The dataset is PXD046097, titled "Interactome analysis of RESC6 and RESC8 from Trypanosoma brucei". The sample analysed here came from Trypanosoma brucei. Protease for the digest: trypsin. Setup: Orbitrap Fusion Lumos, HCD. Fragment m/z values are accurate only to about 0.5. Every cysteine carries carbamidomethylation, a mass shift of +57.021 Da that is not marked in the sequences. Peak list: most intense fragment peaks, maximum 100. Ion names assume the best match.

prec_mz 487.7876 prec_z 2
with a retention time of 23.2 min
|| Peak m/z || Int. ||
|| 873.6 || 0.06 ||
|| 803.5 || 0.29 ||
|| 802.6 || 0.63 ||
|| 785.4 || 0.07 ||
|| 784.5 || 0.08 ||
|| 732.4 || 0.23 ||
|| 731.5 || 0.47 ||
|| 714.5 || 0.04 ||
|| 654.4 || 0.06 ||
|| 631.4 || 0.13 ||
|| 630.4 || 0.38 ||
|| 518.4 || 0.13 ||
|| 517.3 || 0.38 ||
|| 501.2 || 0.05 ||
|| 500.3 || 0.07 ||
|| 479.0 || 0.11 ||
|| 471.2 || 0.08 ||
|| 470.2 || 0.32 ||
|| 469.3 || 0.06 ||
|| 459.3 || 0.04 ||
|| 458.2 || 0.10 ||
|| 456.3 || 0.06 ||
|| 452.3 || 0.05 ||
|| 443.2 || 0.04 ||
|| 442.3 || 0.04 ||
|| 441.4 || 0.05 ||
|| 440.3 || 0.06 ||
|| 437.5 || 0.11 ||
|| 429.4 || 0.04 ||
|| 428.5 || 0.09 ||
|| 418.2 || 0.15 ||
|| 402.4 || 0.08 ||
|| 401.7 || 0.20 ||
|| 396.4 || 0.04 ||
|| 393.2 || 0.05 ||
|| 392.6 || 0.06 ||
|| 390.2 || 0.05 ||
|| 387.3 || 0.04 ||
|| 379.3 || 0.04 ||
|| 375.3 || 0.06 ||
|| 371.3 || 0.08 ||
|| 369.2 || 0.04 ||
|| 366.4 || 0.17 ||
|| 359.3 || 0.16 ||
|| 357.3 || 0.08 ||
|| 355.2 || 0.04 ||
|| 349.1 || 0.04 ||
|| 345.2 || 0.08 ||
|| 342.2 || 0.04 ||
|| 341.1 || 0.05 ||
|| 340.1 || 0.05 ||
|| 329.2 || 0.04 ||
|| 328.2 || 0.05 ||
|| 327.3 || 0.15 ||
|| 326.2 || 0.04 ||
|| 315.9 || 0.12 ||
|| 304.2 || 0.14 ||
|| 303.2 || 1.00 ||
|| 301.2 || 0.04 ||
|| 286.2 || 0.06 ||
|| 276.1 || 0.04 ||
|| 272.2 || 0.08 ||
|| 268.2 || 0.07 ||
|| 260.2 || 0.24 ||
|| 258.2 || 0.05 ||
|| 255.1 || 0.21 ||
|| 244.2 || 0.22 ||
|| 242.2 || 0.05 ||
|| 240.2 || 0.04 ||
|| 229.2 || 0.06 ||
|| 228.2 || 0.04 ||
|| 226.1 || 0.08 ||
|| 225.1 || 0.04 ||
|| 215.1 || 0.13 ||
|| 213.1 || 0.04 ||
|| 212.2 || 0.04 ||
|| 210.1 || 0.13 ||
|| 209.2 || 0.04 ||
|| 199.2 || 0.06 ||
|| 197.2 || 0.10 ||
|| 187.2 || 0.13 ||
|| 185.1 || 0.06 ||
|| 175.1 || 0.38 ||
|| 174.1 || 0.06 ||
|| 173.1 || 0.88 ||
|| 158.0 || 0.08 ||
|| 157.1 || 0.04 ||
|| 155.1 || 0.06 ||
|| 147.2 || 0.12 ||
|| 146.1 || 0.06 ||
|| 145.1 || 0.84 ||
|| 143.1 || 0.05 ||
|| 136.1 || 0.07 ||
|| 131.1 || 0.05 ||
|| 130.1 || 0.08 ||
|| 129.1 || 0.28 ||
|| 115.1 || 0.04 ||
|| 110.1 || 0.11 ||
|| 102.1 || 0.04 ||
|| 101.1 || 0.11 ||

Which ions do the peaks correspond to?
175.1 = y1; 303.2 = y2; 418.2 = y3; 517.3 = y4; 630.4 = y5; 315.9 = y5++; 731.5 = y6; 366.4 = y6++; 802.6 = y7; 401.7 = y7++; 873.6 = y8; 437.5 = y8++; 173.1 = b2; 244.2 = b3; 345.2 = b4; 458.2 = b5; 157.1 = y1-H2O; 286.2 = y2-NH3; 714.5 = y6-NH3; 784.5 = y7-H2O; 155.1 = b2-H2O; 226.1 = b3-H2O; 440.3 = b5-H2O; 654.4 = b7-H2O; 145.1 = a2; 479.0 = prec-H2O++; 459.3 = b5 iso1; 518.4 = y4 iso1; 631.4 = y5 iso1; 732.4 = y6 iso1; 803.5 = y7 iso1

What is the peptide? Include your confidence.
TAATLVDKR
Assignment confidence: 99%

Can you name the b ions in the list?
b2, b3, b4 and b5.

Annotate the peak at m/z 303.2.
For m/z 303.2, the assignment is y2: the last 2 residues (KR), charge 1+.

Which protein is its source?
Plasma membrane ATPase (Tb10.389.1170, Q388Z2), residues 421 to 429; the same sequence is also encoded elsewhere (other genes: 1).

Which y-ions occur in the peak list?
y1, y2, y3, y4, y5, y6, y7 and y8.